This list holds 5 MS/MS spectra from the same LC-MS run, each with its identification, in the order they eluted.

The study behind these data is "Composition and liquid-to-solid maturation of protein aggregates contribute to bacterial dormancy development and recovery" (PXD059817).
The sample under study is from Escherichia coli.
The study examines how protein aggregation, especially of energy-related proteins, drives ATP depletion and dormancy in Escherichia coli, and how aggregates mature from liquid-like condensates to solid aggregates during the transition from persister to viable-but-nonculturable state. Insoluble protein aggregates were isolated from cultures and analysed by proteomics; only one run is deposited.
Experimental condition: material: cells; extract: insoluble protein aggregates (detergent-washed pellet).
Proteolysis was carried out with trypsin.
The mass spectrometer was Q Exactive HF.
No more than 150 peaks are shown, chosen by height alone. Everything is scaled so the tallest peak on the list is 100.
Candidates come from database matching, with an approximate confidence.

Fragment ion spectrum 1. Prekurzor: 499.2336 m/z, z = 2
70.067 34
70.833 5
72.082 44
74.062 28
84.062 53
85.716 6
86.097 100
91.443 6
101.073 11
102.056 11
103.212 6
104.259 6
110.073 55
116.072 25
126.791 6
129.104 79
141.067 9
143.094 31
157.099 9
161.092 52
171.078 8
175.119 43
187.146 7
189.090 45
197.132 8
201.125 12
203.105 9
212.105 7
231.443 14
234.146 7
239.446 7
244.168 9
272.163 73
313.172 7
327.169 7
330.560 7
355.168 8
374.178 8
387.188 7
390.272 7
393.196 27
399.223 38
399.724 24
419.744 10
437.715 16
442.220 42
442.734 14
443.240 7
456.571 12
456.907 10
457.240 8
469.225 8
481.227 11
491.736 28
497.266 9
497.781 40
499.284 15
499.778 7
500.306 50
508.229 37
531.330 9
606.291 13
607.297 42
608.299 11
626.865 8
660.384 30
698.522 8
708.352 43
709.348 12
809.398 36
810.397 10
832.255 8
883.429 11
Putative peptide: STTTVDMSR, probability 95%
Mods: none | Chemical formula: C38H68N12O17S | Calculated monoisotopic mass: 996.4546 Da | Cleavages seen: 6 of 8 | From protein: Ribosomal RNA large subunit methyltransferase K/L (rlmL, Q8XDB2) | Measured neutral mass: 996.453 Da
Explained peaks: 175.119 (y1); 393.196 (y3); 508.229 (y4); 607.297 (y5); 708.352 (y6); 809.398 (y7); 189.090 (b2); 171.078 (b2-H2O); 161.092 (a2); 72.082 (imm(V)); 74.062 (imm(T)); 608.299 (y5 M+1); 810.397 (y7 M+1)

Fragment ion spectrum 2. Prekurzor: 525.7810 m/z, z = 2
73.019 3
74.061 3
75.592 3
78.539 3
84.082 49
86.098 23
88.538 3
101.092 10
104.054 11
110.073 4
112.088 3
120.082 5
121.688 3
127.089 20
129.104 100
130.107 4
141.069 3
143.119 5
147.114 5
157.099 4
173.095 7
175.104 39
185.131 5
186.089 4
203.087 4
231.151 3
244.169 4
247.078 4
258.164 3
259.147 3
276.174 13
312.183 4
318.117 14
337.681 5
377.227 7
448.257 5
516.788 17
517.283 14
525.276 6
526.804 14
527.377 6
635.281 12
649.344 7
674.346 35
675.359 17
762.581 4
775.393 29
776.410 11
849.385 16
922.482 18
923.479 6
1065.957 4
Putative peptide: KFTPESVSR, probability 90%
Mods: none | Chemical formula: C46H75N13O15 | Calculated monoisotopic mass: 1049.5506 Da | Cleavages seen: 4 of 8 | From protein: Transcriptional regulatory protein RcsB (rcsB, P69409) | Measured neutral mass: 1049.547 Da
Explained peaks: 448.257 (y4); 674.346 (y6); 337.681 (y6 2+); 775.393 (y7); 922.482 (y8); 276.174 (b2); 377.227 (b3); 258.164 (b2-H2O); 259.147 (b2-NH3); 516.788 (precursor-H2O 2+); 74.061 (imm(T)); 84.082 (imm(K-NH3)); 112.088 (imm(R-NH3)); 120.082 (imm(F)); 923.479 (y8 M+1)

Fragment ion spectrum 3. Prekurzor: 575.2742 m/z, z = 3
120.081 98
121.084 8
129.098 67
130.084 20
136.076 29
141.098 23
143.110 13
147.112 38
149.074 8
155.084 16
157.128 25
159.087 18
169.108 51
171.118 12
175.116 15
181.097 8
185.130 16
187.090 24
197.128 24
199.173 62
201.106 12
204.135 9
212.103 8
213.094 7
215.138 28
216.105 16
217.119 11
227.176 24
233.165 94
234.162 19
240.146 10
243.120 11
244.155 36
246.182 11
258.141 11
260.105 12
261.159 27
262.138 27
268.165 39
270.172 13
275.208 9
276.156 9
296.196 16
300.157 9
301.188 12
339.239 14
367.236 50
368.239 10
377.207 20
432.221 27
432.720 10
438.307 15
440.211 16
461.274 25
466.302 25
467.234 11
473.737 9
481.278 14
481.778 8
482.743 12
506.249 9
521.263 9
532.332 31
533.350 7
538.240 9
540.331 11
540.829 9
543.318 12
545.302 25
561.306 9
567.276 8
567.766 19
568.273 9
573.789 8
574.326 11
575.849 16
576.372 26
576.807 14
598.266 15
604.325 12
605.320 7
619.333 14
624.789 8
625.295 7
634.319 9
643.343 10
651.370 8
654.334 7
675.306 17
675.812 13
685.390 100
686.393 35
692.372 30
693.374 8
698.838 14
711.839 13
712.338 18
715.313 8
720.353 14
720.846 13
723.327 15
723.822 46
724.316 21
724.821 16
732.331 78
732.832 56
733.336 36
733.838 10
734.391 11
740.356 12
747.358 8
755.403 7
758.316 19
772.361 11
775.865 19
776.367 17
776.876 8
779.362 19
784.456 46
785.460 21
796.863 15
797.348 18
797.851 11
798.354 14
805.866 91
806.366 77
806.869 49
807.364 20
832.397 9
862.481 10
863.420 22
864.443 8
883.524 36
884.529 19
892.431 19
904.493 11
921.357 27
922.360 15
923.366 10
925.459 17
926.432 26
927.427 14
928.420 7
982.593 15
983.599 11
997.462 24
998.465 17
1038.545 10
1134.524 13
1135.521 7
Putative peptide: IFNTNHAFC[+57.0215]LETEK, probability 99%
Mods: carbamidomethylation on C9 | Chemical formula: C76H114N20O24S | Calculated monoisotopic mass: 1722.8036 Da | Cleavages seen: 13 of 13 | From protein: PTS system N-acetylglucosamine-specific EIICBA component (nagE, P09323) | Measured neutral mass: 1722.801 Da
Explained peaks: 147.112 (y1); 276.156 (y2); 377.207 (y3); 506.249 (y4); 619.333 (y5); 779.362 (y6); 926.432 (y7); 997.462 (y8); 1134.524 (y9); 567.766 (y9 2+); 624.789 (y10 2+); 675.306 (y11 2+); 732.331 (y12 2+); 805.866 (y13 2+); 261.159 (b2); 130.084 (y1-NH3); 258.141 (y2-H2O); 723.327 (y12-H2O 2+); 723.822 (y12-NH3 2+); 796.863 (y13-H2O 2+); 797.348 (y13-NH3 2+); 928.420 (b8-NH3); 233.165 (a2); 120.081 (imm(F)); 121.084 (imm(F) M+1); 568.273 (y9 2+ M+1); 625.295 (y10 2+ M+1); 675.812 (y11 2+ M+1); 732.832 (y12 2+ M+1); 733.336 (y12 2+ M+2); 733.838 (y12 2+ M+3); 797.851 (y13-NH3 2+ M+1); 798.354 (y13-NH3 2+ M+2); 806.366 (y13 2+ M+1); 806.869 (y13 2+ M+2); 807.364 (y13 2+ M+3); 998.465 (y8 M+1); 1135.521 (y9 M+1)
Probably co-isolated: APVVVPAGVDVK, charge 2, m/z 575.84; its peaks: 246.182 (y2); 268.165 (b3); 367.236 (b4); 466.302 (b5); 685.390 (y7); 784.456 (y8); 883.524 (y9); 982.593 (y10)

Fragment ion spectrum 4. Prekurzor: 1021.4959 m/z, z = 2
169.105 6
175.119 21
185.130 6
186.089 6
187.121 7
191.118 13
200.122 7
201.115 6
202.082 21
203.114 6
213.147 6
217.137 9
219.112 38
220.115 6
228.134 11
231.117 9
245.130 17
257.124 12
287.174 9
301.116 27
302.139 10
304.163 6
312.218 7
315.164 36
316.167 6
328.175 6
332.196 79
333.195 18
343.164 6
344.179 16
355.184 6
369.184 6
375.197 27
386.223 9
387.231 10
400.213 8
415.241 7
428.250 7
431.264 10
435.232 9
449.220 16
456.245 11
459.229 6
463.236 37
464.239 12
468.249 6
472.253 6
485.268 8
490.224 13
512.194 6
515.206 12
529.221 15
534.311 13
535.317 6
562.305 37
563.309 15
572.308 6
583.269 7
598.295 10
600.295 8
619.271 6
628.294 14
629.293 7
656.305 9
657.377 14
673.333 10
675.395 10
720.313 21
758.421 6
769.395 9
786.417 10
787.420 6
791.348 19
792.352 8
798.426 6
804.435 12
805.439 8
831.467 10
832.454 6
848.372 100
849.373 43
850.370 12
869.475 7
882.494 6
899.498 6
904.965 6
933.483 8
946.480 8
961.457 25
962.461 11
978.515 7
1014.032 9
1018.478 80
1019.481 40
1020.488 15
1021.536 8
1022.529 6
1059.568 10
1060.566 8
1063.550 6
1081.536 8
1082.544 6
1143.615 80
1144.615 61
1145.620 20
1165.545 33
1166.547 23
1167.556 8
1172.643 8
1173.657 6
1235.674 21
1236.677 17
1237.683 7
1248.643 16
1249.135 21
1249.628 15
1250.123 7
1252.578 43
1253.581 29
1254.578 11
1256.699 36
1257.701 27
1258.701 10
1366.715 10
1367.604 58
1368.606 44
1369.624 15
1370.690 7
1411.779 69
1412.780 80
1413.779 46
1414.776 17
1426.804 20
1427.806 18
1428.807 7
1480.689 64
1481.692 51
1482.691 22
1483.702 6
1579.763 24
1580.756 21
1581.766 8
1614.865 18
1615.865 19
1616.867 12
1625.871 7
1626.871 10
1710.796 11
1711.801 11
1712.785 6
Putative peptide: AFIMVLDSFGIGATEDAER, probability 99%
Mods: none | Chemical formula: C90H140N22O30S | Calculated monoisotopic mass: 2040.9826 Da | Cleavages seen: 17 of 18 | From protein: Phosphopentomutase (deoB, P0A6K8) | Measured neutral mass: 2040.977 Da
Explained peaks: 175.119 (y1); 304.163 (y2); 375.197 (y3); 490.224 (y4); 619.271 (y5); 720.313 (y6); 791.348 (y7); 848.372 (y8); 961.457 (y9); 1018.478 (y10); 1165.545 (y11); 1252.578 (y12); 1367.604 (y13); 1480.689 (y14); 1579.763 (y15); 1710.796 (y16); 219.112 (b2); 332.196 (b3); 463.236 (b4); 562.305 (b5); 675.395 (b6); 1081.536 (b10); 657.377 (b6-H2O); 191.118 (a2); 534.311 (a5); 217.137 (int IM-CO); 228.134 (int GIG); 231.117 (int MV); 245.130 (int IM); 459.229 (int MVLD); 220.115 (b2 M+1); 464.239 (b4 M+1); 535.317 (a5 M+1); 563.309 (b5 M+1); 792.352 (y7 M+1); 849.373 (y8 M+1); 850.370 (y8 M+2); 962.461 (y9 M+1); 1019.481 (y10 M+1); 1020.488 (y10 M+2); 1082.544 (b10 M+1); 1166.547 (y11 M+1); 1167.556 (y11 M+2); 1253.581 (y12 M+1); 1254.578 (y12 M+2); 1368.606 (y13 M+1); 1481.692 (y14 M+1); 1482.691 (y14 M+2); 1483.702 (y14 M+3); 1580.756 (y15 M+1); 1581.766 (y15 M+2); 1711.801 (y16 M+1)
Probably co-isolated: SNLIGMGILPLEFPQGVTR, charge 2, m/z 1021.56; its peaks: 202.082 (b2); 315.164 (b3); 428.250 (b4); 485.268 (b5); 673.333 (b7); 786.417 (b8); 804.435 (y7); 899.498 (b9); 933.483 (y8); 1143.615 (y10); 1256.699 (y11); 1426.804 (y13); 1614.865 (y15)

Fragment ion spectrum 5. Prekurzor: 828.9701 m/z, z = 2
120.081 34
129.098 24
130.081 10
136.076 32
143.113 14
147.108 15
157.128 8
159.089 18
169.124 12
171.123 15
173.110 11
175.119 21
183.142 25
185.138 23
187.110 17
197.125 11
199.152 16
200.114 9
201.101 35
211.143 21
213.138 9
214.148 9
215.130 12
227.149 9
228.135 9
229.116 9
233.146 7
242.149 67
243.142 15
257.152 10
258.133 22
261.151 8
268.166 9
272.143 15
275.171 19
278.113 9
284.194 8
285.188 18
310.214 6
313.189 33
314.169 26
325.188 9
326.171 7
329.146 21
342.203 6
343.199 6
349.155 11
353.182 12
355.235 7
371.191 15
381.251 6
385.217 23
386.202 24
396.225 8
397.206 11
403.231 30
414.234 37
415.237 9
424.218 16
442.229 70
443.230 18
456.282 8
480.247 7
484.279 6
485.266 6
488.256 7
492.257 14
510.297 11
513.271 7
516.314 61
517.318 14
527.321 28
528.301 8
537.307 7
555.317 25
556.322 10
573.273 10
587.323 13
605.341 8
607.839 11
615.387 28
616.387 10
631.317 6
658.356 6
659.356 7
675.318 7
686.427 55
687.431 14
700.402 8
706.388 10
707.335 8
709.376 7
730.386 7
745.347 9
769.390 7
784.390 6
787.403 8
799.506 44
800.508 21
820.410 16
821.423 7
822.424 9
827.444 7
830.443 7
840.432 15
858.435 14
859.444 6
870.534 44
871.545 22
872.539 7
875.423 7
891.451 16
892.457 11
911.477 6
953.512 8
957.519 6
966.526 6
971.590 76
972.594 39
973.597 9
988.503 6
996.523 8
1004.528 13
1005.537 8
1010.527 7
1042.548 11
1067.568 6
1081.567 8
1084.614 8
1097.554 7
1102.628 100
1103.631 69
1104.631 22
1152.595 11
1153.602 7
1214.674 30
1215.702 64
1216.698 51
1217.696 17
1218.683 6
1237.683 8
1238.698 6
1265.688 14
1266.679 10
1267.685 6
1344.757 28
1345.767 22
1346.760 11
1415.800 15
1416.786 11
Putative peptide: AGIAEIMTALAVLQQK, probability 99%
Mods: none | Chemical formula: C73H129N19O22S | Calculated monoisotopic mass: 1655.9280 Da | Cleavages seen: 12 of 15 | From protein: Peptidase T (pepT, P65804) | Measured neutral mass: 1655.926 Da
Explained peaks: 275.171 (y2); 403.231 (y3); 516.314 (y4); 615.387 (y5); 686.427 (y6); 799.506 (y7); 870.534 (y8); 971.590 (y9); 1102.628 (y10); 1215.702 (y11); 1344.757 (y12); 1415.800 (y13); 242.149 (b3); 313.189 (b4); 442.229 (b5); 555.317 (b6); 787.403 (b8); 858.435 (b9); 1042.548 (b11); 385.217 (y3-H2O); 386.202 (y3-NH3); 1084.614 (y10-H2O); 424.218 (b5-H2O); 537.307 (b6-H2O); 769.390 (b8-H2O); 840.432 (b9-H2O); 953.512 (b10-H2O); 414.234 (a5); 527.321 (a6); 830.443 (a9); 314.169 (int IAE); 355.235 (int ALAV); 371.191 (int GIAE); 415.237 (a5 M+1); 443.230 (b5 M+1); 517.318 (y4 M+1); 556.322 (b6 M+1); 616.387 (y5 M+1); 687.431 (y6 M+1); 800.508 (y7 M+1); 859.444 (b9 M+1); 972.594 (y9 M+1); 973.597 (y9 M+2); 1103.631 (y10 M+1); 1104.631 (y10 M+2); 1216.698 (y11 M+1); 1217.696 (y11 M+2); 1345.767 (y12 M+1); 1346.760 (y12 M+2)